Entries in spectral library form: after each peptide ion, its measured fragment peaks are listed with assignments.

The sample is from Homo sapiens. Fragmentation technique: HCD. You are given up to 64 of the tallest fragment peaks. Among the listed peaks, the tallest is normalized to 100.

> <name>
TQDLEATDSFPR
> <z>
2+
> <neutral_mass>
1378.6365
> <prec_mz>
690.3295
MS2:
{119.082, 36},
{120.081, 6} immonium F,
{129.103, 8},
{147.114, 9},
{153.102, 4},
{175.120, 10} y1,
{178.051, 7},
{195.078, 34},
{201.105, 6},
{201.123, 12} int(DL-CO),
{212.104, 11} b2-H2O,
{213.088, 7} b2-NH3,
{217.081, 5} int(TD),
{226.083, 7},
{227.066, 5},
{229.100, 6},
{229.121, 6} int(DL),
{230.115, 59} b2,
{243.134, 4} int(LE),
{244.095, 15} int(QD),
{248.161, 6},
{255.146, 20} y2-NH3,
{266.077, 4},
{267.063, 15},
{272.173, 29} y2,
{278.157, 7},
{292.091, 4},
{310.104, 11},
{327.132, 12} b3-H2O,
{328.115, 22} b3-NH3,
{330.168, 9},
{340.150, 5},
{345.143, 75} b3,
{357.183, 4},
{358.160, 5},
{375.208, 32},
{385.187, 10},
{413.184, 29},
{419.243, 11} y3,
{423.185, 5},
{430.228, 5},
{441.197, 5} b4-NH3,
{458.221, 4},
{468.226, 6},
{474.326, 4},
{506.276, 100} y4,
{569.254, 4},
{579.332, 4},
{589.810, 4},
{621.301, 22} y5,
{622.295, 4},
{722.351, 42} y6,
{775.374, 8} y7-H2O,
{793.389, 96} y7,
{795.384, 5},
{904.418, 19} y8-H2O,
{922.432, 73} y8,
{924.421, 4},
{1035.517, 46} y9,
{1037.503, 4},
{1132.518, 5},
{1133.522, 6} y10-NH3,
{1150.544, 88} y10,
{1261.550, 4}
END
Conf.: 0.99

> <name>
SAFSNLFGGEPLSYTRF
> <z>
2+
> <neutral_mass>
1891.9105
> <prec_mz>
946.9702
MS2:
{101.071, 6},
{104.053, 12},
{110.072, 13},
{120.081, 69} immonium F,
{129.103, 11},
{131.082, 6} a2,
{135.123, 15},
{136.076, 18} immonium Y,
{143.118, 5},
{159.078, 9} b2,
{159.093, 6},
{171.113, 5},
{175.120, 19},
{185.092, 5},
{200.140, 8} int(NL-CO),
{201.124, 8} int(LS),
{202.083, 11} int(SN),
{228.135, 10} int(NL),
{235.107, 8} int(FS),
{261.125, 8},
{288.136, 5} b3-H2O,
{302.154, 6},
{306.145, 16} b3,
{315.167, 11} int(SNL),
{322.188, 6} y2,
{342.144, 6},
{349.153, 10} int(FSN),
{375.169, 6} b4-H2O,
{393.179, 6} b4,
{423.237, 14} y3,
{434.247, 5},
{438.199, 5},
{462.243, 6},
{472.182, 11},
{489.208, 10} b5-H2O,
{490.194, 12} b5-NH3,
{507.222, 6} b5,
{557.270, 6},
{569.378, 40},
{575.284, 9},
{585.265, 10},
{586.298, 14} y4,
{602.296, 13} b6-H2O,
{603.280, 18} b6-NH3,
{620.306, 22} b6,
{673.332, 22} y5,
{722.354, 5},
{750.347, 5} b7-NH3,
{866.445, 6} y7-NH3,
{883.469, 84} y7,
{938.528, 5},
{979.494, 5},
{1012.514, 10} y8,
{1013.505, 5},
{1069.532, 23} y9,
{1108.549, 6} y10-H2O,
{1126.555, 100} y10,
{1212.107, 7},
{1273.624, 85} y11,
{1324.724, 19},
{1386.710, 16} y12,
{1388.732, 5},
{1500.747, 9} y13,
{1587.793, 6} y14
END
Conf.: 0.90

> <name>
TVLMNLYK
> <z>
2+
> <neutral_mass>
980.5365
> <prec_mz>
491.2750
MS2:
{128.107, 4},
{129.102, 5} y1-H2O,
{130.087, 1} y1-NH3,
{147.113, 2} y1,
{155.118, 2},
{169.134, 2},
{173.128, 100} a2,
{185.165, 1},
{201.123, 28} b2,
{217.137, 2} int(LM-CO),
{245.132, 1} int(LM),
{246.091, 1} int(MN),
{310.176, 6} y2,
{314.208, 2} b3,
{359.175, 7} int(LMN),
{391.198, 1} int(NLY),
{423.261, 2} y3,
{444.263, 3},
{472.259, 4} int(LMNL),
{504.280, 1},
{537.303, 6} y4,
{618.294, 1},
{635.323, 2},
{668.344, 13} y5,
{781.427, 64} y6,
{880.495, 2} y7
END
Conf.: 0.99